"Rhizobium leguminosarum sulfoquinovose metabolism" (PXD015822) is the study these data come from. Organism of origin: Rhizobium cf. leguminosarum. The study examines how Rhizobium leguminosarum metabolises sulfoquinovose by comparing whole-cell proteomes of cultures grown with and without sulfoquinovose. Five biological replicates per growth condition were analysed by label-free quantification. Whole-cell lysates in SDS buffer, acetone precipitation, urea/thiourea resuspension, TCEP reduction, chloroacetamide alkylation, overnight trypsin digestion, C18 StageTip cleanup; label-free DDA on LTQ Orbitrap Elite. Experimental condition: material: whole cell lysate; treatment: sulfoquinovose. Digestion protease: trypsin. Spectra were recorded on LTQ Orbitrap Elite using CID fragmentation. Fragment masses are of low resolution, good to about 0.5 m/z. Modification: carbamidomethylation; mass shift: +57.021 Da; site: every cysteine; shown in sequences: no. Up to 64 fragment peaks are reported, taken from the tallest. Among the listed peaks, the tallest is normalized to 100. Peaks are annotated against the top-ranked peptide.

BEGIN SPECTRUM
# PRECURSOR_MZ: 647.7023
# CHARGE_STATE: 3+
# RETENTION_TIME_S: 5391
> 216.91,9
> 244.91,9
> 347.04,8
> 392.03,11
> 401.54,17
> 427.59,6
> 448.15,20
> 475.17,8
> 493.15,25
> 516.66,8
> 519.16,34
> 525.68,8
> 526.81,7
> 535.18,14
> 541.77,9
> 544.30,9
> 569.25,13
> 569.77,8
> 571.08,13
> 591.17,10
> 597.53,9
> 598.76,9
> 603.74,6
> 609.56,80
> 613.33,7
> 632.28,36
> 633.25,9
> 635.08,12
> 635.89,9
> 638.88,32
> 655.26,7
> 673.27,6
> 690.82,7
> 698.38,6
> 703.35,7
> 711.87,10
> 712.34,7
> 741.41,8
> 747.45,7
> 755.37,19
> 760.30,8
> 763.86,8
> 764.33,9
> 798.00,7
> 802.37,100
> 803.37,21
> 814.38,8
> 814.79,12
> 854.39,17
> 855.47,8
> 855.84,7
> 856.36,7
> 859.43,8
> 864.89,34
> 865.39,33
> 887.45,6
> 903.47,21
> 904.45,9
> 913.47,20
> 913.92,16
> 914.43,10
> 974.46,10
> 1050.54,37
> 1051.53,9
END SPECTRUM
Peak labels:
m/z 347.04: y3 +EAK
m/z 448.15: y4 +T
m/z 519.16: y5 +A
m/z 632.28: y6 +I
m/z 859.43: y8 +NL
m/z 974.46: y9 +D
m/z 544.30: y10++ +I
m/z 814.79: y15++
m/z 755.37: b7
m/z 854.39: b8 +V
m/z 427.59: b8++
m/z 541.77: b10++ +ID
m/z 655.26: b12++ +NL
m/z 711.87: b13++ +I
m/z 747.45: b14++ +A
m/z 798.00: b15++ +T
m/z 690.82: y13-H2O++
m/z 475.17: b9-H2O++
m/z 633.25: y6 iso1
m/z 855.47: b8 iso1
Assignment: IKADDVIVIDNLIATEAK 99%
Modified residues: none
Molecular formula: C86H149N21O29
Calculated mass: 1940.0830 Da
Precursor error: +1.1 ppm
Bond coverage: 9 of 17
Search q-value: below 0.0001
Order not fixed by the main ion series: I1-A3, D4-I7, N11-L12, E16-K18